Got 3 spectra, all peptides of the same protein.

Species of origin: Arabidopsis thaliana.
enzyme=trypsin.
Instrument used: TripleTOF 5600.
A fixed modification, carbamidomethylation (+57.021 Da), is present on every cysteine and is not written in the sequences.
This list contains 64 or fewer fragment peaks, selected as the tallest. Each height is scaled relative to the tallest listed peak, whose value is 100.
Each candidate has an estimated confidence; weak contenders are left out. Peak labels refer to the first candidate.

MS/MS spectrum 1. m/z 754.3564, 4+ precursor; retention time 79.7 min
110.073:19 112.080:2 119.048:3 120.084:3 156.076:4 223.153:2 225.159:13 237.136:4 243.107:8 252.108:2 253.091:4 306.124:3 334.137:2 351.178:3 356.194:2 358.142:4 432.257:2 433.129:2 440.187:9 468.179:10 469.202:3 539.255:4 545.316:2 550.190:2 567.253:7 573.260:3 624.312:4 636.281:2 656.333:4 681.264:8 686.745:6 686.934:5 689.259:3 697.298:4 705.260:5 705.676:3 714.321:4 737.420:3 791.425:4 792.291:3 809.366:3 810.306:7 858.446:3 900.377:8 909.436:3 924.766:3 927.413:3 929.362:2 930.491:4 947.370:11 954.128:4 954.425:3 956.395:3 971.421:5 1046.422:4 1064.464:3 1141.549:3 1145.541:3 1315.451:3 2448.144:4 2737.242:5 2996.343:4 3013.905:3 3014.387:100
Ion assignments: imm H at 110.073, y_1 at 156.076, y_2 at 243.107, int(NHV) at 351.178, int(IQN) at 356.194, y_3 at 358.142, a_4 at 440.187, b_4 at 468.179, a_5 at 539.255, b_5 at 567.253, y_10(2+) at 573.260, y_6 at 681.264, b_6-17 at 697.298, y_19(3+) at 705.676, b_6 at 714.321, y_7-18 at 792.291, y_7 at 810.306, b_8 at 900.377, b_25(3+) at 924.766, y_8-18 at 929.362, y_8 at 947.370, b_9 at 971.421, y_9 at 1046.422, b_11 at 1141.549, y_22 at 2448.144, prec at 3014.387
Potential peptides:
1) SENHVFADAIGHHIQNVVVHEGEHDSH (prob. 0.99)

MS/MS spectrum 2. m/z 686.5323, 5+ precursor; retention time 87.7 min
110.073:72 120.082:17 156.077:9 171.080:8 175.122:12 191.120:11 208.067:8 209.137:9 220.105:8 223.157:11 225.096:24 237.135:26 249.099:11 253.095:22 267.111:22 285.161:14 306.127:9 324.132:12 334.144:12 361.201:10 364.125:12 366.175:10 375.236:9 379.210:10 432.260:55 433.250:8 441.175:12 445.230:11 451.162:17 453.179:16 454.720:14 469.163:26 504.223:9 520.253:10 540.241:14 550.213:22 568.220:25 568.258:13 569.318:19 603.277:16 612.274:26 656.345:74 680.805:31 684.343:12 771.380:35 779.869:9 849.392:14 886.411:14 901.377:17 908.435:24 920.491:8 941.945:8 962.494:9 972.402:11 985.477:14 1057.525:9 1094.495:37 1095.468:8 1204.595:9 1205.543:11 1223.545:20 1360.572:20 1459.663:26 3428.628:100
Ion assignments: imm H at 110.073, imm F at 120.082, y_1 at 175.122, int(SH) at 225.096, int(HV) at 237.135, int(HE-18) at 249.099, int(N[Deamidated]H) at 253.095, int(HE) at 267.111, y_5(2+) at 285.161, int(HEG) at 324.132, int(VHE) at 366.175, y_3 at 375.236, int(HIQ) at 379.210, y_4 at 432.260, a_4 at 441.175, int(IGHH) at 445.230, b_4-18 at 451.162, y_8(2+) at 454.720, b_4 at 469.163, y_14(3+) at 520.253, y_5 at 569.318, y_11-18(2+) at 603.277, y_11(2+) at 612.274, y_6 at 656.345, y_12(2+) at 680.805, y_7 at 771.380, y_14(2+) at 779.869, b_16(2+) at 886.411, b_8 at 901.377, y_8 at 908.435, y_17-17(2+) at 941.945, b_9 at 972.402, b_18(2+) at 985.477, y_10 at 1094.495, y_11-18 at 1205.543, y_11 at 1223.545, y_12 at 1360.572, y_13 at 1459.663, prec at 3428.628
Potential peptides:
1) SEN[Deamidated]HVFADAIGHHIQNVVVHEGEHDSHGSIR (prob. 0.85)

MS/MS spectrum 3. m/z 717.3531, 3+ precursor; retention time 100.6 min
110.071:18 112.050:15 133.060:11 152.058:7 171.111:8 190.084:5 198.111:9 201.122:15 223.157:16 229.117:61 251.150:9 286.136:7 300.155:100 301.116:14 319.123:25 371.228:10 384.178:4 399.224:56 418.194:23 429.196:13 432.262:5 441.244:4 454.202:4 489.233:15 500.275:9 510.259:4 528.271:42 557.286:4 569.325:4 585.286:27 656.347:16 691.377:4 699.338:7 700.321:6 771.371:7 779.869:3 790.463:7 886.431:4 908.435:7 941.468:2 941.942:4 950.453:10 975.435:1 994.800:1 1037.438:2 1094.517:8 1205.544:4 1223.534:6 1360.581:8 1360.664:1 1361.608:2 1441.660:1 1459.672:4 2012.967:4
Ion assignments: imm H at 110.071, a_2 at 223.157, b_2 at 251.150, y_4 at 432.262, int(QNVV) at 441.244, b_10(2+) at 557.286, y_5 at 569.325, y_6 at 656.347, b_6 at 691.377, y_7 at 771.371, y_14(2+) at 779.869, b_7 at 790.463, y_16(2+) at 886.431, y_8 at 908.435, y_17-18(2+) at 941.468, y_17-17(2+) at 941.942, y_17(2+) at 950.453, y_10 at 1094.517, y_11-18 at 1205.544, y_11 at 1223.534, y_12 at 1360.581, y_13-18 at 1441.660, y_13 at 1459.672, y_18 at 2012.967
Potential peptides:
1) HIQNVVVHEGEHDSHGSIR (prob. 0.99)

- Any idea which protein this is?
  AT4G23670 protein (At4g23670, Q9SUR0).

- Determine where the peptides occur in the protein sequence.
  SENHVFADAIGHHIQNVVVHEGEHDSH (26-52), SENHVFADAIGHHIQNVVVHEGEHDSHGSIR (26-56), HIQNVVVHEGEHDSHGSIR (38-56).

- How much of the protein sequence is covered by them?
  31 of the 151 residues, or 21%.